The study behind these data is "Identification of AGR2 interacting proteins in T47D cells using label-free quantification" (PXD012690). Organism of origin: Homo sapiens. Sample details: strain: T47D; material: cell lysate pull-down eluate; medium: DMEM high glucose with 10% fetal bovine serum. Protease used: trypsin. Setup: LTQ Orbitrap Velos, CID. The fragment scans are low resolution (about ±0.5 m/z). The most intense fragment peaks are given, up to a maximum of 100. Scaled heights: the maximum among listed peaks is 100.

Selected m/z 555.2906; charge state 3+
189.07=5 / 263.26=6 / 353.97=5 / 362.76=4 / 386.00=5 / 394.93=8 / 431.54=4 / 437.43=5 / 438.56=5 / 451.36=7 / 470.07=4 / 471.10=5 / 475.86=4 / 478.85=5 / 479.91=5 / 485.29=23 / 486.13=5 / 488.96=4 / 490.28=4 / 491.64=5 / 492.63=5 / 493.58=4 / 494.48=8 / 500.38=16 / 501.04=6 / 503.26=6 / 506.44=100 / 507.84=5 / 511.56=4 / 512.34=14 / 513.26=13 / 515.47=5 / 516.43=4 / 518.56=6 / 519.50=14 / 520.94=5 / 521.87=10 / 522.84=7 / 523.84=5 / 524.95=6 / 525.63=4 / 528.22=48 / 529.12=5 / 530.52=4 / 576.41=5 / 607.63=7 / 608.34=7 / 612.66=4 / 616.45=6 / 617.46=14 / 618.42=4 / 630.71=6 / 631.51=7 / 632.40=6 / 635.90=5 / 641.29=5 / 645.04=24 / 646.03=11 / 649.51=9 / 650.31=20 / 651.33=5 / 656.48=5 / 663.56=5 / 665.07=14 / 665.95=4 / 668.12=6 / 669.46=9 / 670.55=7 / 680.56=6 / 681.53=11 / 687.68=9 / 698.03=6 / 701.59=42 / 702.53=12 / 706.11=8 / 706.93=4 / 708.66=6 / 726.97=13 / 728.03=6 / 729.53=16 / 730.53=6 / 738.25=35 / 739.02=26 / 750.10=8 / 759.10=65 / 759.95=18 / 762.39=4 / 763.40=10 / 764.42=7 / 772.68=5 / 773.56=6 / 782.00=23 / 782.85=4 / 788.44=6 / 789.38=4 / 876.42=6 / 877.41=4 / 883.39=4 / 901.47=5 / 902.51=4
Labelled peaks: {"650.31": "y5", "763.40": "y6", "876.42": "y7", "512.34": "y8(2+)", "617.46": "y10(2+)", "681.53": "y11(2+)", "738.25": "y12(2+)", "782.00": "y13(2+)", "521.87": "y13(3+)", "189.07": "b2", "528.22": "b5", "641.29": "b6", "788.44": "b7", "394.93": "b7(2+)", "901.47": "b8", "645.04": "b11(2+)", "701.59": "b12(2+)", "759.10": "b13(2+)", "506.44": "b13(3+)", "729.53": "y12-H2O(2+)", "500.38": "a5 or b13-H2O(3+)", "529.12": "b5 isotope", "651.33": "y5 isotope", "789.38": "b7 isotope", "877.41": "y7 isotope"}
Top candidate: TSNKPLM[+15.9949]IIHHLDE
ID confidence: 99%
Modified residues: oxidation on M7
Formula: C72H118N20O23S
Error: +6.0 ppm
Intensity explained: 50%
Bond coverage: 12 of 13
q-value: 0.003
Species: Homo sapiens
Peptide ends: one end was not made by the enzyme
Order not fixed by the main ion series: none